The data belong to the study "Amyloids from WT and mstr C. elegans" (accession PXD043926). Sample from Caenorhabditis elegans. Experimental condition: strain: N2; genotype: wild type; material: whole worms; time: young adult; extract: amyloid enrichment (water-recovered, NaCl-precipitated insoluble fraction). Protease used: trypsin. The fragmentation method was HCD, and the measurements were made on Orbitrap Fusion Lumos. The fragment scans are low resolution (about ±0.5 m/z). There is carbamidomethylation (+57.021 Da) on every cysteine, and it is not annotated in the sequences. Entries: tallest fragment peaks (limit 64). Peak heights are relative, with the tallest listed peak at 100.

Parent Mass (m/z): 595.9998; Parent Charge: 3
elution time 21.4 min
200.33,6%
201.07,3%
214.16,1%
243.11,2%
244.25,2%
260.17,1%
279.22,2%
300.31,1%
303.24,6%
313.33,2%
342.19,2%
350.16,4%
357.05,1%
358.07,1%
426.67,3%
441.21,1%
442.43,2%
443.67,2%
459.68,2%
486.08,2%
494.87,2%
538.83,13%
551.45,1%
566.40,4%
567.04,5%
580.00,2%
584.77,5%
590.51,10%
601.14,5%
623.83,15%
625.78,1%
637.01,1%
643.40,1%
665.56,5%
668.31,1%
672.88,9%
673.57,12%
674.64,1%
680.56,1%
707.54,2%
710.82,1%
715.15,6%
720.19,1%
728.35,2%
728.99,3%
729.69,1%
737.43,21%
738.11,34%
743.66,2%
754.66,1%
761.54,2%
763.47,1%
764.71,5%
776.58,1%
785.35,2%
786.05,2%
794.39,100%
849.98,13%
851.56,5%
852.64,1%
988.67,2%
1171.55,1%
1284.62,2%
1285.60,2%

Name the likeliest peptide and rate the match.
AQIEVSQIRSEIEKR (secure)

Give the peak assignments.
200.33  b(2)
303.24  y(2)
623.83  y(10)²⁺
672.88  y(11)²⁺
737.43  y(12)²⁺
794.39  y(13)²⁺
851.56  b(8)-H2O
852.64  b(8)-H2O isotope

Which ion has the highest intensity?
m/z 794.39 is labelled y(13)²⁺, which refers to the last 13 residues (IEVSQIRSEIEKR), charge 2+.

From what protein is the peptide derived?
Myosin-3 (myo-3, P12844), residues 1574 to 1588; it is shared, with other genes numbering 1.

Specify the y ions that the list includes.
y2, y10, y11, y12 and y13.